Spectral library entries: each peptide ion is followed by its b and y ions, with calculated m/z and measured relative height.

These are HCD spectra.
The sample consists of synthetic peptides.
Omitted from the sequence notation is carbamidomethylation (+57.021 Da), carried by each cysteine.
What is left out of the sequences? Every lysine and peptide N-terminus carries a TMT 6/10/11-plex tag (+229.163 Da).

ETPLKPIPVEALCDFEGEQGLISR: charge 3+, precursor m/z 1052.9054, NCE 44
514.331=100 [b5++]
359.213=96 [b1]
460.260=79 [b2]
1135.574=51 [y10]
619.400=50 [b7++]
859.463=45 [y8]
175.119=37 [y1]
670.397=35 [b4]
673.399=27 [y6]
1027.655=18 [b5]
562.858=16 [b6++]
545.341=14 [y5]
262.151=13 [y2]
781.982=11 [b10++]
1250.601=11 [y11]
988.506=10 [y9]
1410.632=10 [y12]
375.235=9 [y3]
557.313=8 [b3]
717.460=8 [b9++]
1594.753=8 [y14]
488.319=6 [y4]
802.442=6 [y7]
1523.716=6 [y13]
817.500=5 [b11++]
1237.792=5 [b7]
1124.708=3 [b6]
1723.796=3 [y15]
667.926=2 [b8++]

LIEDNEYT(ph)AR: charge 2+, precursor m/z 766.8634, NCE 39
343.254=100 [b1]
175.119=86 [y1]
700.408=77 [b4]
246.156=57 [y2]
456.338=45 [b2]
943.493=41 [b6]
814.451=34 [b5]
585.381=31 [b3]
1106.557=5 [b7]

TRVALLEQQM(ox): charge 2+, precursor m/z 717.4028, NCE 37
1012.635=100 [b7]
570.851=89 [b8++]
506.821=87 [b7++]
1140.694=48 [b8]
634.880=47 [b9++]
770.509=32 [b5]
883.593=30 [b6]
166.053=28 [y1]
442.300=23 [b6++]
657.424=11 [b4]
385.758=10 [b5++]
487.319=10 [b2]
294.112=5 [y2]
1268.752=5 [b9]
331.218=3 [b1]
586.387=3 [b3]

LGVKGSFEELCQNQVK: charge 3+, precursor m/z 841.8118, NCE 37
703.408=100 [b9++]
376.276=95 [y1]
638.887=48 [b8++]
475.344=43 [y2]
759.950=36 [b10++]
717.446=35 [y4]
1005.535=26 [y6]
343.254=25 [b1]
603.403=24 [y3]
839.966=24 [b11++]
961.016=23 [b13++]
845.504=19 [y5]
903.995=16 [b12++]
428.805=14 [b4++]
574.366=14 [b7++]
1405.809=14 [b9]
500.831=13 [b6++]
1025.046=13 [b14++]
1091.091=13 [y15++]
400.276=12 [b2]
499.344=11 [b3]
1118.619=11 [y7]
1247.661=7 [y8]
1276.767=7 [b8]
1518.893=7 [b10]
457.315=6 [b5++]
856.602=6 [b4]
1013.046=6 [y13++]
1074.580=5 [b15++]
913.624=3 [b5]
1000.656=3 [b6]
1062.580=3 [y14++]
1376.704=3 [y9]
1523.773=3 [y10]
1667.826=3 [y12]
1610.805=2 [y11]
1678.924=2 [b11]

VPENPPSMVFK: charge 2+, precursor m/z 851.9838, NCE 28
329.239=100 [b1]
1374.729=61 [y10]
687.868=36 [y10++]
1034.591=33 [y7]
669.377=25 [b4]
517.799=19 [y7++]
555.334=12 [b3]
376.276=10 [y1]
523.344=9 [y2]
937.538=9 [y6]
1148.634=9 [y8]
622.413=6 [y3]
574.820=4 [y8++]
766.430=3 [b5]
840.485=3 [y5]
1180.623=3 [b9]
426.291=2 [b2]
753.453=2 [y4]
1081.555=2 [b8]
1327.692=2 [b10]
1277.676=1 [y9]

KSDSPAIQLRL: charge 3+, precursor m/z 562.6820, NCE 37
395.247=100 [b3++]
522.808=63 [b6++]
579.350=27 [b7++]
897.552=26 [y8]
643.379=20 [b8++]
438.763=16 [b4++]
810.520=13 [y7]
529.346=7 [y4]
294.218=5 [b1++]
699.922=5 [b9++]
713.467=5 [y6]
288.203=4 [y2]
642.430=4 [y5]
1099.611=4 [y10]
337.734=3 [b2++]
401.287=3 [y3]
487.290=3 [b5++]
789.487=3 [b3]
132.102=2 [y1]
405.763=2 [y7++]
1012.579=2 [y9]
1044.609=2 [b6]
449.279=1 [y8++]
587.428=1 [b1]
876.519=1 [b4]
1157.693=1 [b7]

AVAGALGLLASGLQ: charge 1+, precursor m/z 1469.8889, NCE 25
995.645=100 [b9]
1066.682=80 [b10]
1323.820=68 [b13]
882.561=67 [b8]
712.456=56 [b6]
1153.714=52 [b11]
769.477=26 [b7]
599.371=24 [b5]
1210.736=21 [b12]
471.313=14 [b3]
400.276=13 [b2]

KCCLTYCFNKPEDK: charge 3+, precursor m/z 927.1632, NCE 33
717.398=100 [y4]
376.276=91 [y1]
1032.046=56 [b10++]
1202.607=56 [b13++]
587.428=21 [b1]
491.303=17 [y2]
537.832=17 [y5++]
722.861=17 [b7++]
1097.031=15 [y13++]
1145.094=13 [b12++]
829.934=12 [y9++]
561.314=11 [b5++]
594.853=11 [y6++]
668.387=10 [y7++]
748.403=10 [y8++]
642.846=8 [b6++]
796.395=7 [b8++]
853.417=7 [b9++]
880.458=7 [y10++]
1121.621=7 [b5]
454.248=6 [b3++]
1074.656=6 [y5]
510.790=5 [b4++]
907.489=5 [b3]
1020.573=5 [b4]
1188.699=5 [y6]
1705.826=5 [b9]
747.459=4 [b2]
937.000=4 [y11++]
1284.684=4 [b6]
1335.767=4 [y7]
620.345=3 [y3]